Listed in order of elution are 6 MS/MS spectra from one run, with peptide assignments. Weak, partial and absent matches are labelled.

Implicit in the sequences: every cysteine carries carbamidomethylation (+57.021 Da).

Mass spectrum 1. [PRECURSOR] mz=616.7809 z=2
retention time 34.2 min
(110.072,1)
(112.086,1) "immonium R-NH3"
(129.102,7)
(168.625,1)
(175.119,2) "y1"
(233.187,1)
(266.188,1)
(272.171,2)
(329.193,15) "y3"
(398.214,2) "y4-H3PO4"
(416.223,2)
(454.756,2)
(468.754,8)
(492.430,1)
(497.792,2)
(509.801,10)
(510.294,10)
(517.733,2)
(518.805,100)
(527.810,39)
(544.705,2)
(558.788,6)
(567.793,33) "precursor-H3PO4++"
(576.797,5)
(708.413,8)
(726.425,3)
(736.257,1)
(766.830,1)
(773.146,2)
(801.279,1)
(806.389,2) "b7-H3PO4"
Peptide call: KS(ph)RVSVS(ph)PGR - 50% / KSRVS(ph)VS(ph)PGR - 25% / KS(ph)RVS(ph)VSPGR - 15%
Positional isomers that this scan does not fully resolve.

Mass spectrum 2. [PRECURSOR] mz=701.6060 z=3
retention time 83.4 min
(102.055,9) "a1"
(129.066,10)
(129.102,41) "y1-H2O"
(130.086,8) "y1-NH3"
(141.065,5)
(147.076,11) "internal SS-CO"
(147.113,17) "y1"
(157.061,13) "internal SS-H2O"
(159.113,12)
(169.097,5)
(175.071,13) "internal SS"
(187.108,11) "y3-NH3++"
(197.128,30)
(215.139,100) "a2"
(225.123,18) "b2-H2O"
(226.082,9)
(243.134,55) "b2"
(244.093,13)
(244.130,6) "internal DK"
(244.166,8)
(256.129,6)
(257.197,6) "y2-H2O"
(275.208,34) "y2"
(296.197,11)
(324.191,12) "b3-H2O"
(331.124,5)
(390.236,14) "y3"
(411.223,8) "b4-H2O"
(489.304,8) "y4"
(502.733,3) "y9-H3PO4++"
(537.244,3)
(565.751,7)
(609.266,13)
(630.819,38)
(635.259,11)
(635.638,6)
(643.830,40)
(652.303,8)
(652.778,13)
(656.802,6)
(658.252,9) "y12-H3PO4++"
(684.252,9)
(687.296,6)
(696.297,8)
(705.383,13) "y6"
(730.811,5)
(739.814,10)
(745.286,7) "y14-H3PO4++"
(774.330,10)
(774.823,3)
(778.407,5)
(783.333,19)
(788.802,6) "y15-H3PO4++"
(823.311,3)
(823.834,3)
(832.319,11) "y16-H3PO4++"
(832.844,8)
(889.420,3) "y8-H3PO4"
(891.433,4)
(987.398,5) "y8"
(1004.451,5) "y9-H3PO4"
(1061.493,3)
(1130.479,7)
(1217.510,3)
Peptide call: ELVSSSSS(ph)GSDS(ph)DSEVDKK - 50% / ELVSSSSSGS(ph)DS(ph)DSEVDKK - 30% / ELVSSSS(ph)SGSDS(ph)DSEVDKK - 5% / ELVSSS(ph)SSGSDS(ph)DSEVDKK - 5%
Positional isomers that this scan does not fully resolve.

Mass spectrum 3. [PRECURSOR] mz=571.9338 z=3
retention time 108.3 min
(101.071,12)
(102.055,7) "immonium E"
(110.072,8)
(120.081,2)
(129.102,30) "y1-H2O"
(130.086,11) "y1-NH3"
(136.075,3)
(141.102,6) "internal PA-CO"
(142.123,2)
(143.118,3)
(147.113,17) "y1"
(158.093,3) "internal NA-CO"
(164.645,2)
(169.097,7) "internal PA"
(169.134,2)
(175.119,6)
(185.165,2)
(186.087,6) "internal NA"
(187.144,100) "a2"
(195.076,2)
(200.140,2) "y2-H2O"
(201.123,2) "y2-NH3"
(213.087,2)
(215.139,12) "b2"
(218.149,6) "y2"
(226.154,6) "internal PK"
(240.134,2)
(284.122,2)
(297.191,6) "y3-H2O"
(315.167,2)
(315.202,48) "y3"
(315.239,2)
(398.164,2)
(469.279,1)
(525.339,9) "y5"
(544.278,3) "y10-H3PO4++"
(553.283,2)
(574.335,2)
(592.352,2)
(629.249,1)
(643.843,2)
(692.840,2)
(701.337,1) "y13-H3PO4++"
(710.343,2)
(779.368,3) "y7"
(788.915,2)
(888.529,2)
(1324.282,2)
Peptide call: TLNAET(ph)PKSS(ph)PLPAK - 80% / TLNAET(ph)PKS(ph)SPLPAK - 15%
Positional isomers that this scan does not fully resolve.

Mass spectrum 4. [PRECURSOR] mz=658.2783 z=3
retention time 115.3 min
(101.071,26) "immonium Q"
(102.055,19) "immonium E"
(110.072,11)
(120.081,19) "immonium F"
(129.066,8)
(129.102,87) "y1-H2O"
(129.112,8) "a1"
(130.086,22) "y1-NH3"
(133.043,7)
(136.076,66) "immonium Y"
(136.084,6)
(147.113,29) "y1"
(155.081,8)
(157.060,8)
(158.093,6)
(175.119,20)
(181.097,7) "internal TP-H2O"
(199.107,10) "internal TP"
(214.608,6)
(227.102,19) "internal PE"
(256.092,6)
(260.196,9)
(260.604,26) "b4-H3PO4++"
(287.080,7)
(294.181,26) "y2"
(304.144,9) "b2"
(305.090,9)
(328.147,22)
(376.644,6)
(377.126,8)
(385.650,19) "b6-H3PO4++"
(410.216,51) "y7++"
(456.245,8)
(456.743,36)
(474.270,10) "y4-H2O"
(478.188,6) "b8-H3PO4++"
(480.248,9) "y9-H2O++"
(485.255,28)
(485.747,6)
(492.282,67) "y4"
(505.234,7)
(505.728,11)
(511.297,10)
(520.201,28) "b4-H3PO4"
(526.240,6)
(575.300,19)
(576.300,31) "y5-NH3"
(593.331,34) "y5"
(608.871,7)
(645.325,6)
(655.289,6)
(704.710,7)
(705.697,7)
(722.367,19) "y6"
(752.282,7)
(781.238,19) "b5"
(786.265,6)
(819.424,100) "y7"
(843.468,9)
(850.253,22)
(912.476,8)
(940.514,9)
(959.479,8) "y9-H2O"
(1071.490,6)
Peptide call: RM(ox)S(ph)M(ox)YSQGTPETPTFK - 99%
Mods: oxidation on M2, phosphorylation on S3 and oxidation on M4
Mass error: +1.2 ppm
Intensity explained: 67%
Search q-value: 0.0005

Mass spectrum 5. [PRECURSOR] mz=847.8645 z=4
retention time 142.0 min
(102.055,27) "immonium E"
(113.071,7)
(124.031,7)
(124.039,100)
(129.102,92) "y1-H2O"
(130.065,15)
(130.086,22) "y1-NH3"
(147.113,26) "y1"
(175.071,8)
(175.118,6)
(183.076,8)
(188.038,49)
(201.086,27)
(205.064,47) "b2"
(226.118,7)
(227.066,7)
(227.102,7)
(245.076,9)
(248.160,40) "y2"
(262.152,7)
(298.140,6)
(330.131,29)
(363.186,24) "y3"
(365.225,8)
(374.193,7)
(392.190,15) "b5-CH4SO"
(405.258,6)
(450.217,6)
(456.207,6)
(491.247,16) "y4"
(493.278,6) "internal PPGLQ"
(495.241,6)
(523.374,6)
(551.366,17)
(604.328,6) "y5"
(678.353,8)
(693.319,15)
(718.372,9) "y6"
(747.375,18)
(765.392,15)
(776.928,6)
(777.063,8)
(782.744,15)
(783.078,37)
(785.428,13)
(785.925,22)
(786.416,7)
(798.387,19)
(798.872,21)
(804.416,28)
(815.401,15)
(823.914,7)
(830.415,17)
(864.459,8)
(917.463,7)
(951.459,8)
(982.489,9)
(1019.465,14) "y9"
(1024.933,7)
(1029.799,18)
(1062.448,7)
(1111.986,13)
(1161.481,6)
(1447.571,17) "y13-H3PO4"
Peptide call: GM(ox)PPGLQGQSVSSGSSEIKS(ph)DDEGDENLQDTK - 45% / GM(ox)PPGLQGQSVSSGS(ph)SEIKSDDEGDENLQDTK - 15% / GM(ox)PPGLQGQSVSSGSS(ph)EIKSDDEGDENLQDTK - 15% / GM(ox)PPGLQGQSVS(ph)SGSSEIKSDDEGDENLQDTK - 10% / something else - 15%
Positional isomers that this scan does not fully resolve.

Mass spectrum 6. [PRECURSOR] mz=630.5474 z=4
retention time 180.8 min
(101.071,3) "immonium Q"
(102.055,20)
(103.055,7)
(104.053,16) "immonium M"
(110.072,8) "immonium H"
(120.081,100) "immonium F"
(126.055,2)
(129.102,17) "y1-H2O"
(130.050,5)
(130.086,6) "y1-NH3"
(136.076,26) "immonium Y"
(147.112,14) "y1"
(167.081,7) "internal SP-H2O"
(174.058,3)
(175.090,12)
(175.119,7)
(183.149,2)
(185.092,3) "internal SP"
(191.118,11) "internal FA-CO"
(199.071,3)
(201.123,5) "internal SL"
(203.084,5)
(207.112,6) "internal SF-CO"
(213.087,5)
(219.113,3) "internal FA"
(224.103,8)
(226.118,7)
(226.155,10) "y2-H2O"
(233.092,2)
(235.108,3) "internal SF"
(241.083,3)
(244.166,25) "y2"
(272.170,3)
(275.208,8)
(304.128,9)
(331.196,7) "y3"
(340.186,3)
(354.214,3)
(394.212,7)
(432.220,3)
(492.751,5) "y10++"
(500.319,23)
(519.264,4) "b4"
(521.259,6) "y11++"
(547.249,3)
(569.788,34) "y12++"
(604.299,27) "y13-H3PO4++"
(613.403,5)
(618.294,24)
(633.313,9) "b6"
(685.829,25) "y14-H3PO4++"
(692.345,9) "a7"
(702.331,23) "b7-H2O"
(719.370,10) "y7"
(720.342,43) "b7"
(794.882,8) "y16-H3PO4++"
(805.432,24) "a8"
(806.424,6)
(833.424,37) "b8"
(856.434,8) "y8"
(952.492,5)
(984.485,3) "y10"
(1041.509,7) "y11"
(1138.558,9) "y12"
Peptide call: RQSFGGSLFAYS(ph)PGGAHGMLSSPK - 99%
Mods: phosphorylation on S12
Mass error: +5.6 ppm
Intensity explained: 75%

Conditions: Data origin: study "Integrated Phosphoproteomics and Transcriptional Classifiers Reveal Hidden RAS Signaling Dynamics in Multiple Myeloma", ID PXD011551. Sample: Homo sapiens. Recorded for this sample: health: multiple myeloma; strain: AMO-1; extract: phosphopeptide enrichment (Fe3+-IMAC). Proteins were proteolysed with trypsin. Data were collected with HCD fragmentation on Q Exactive Plus.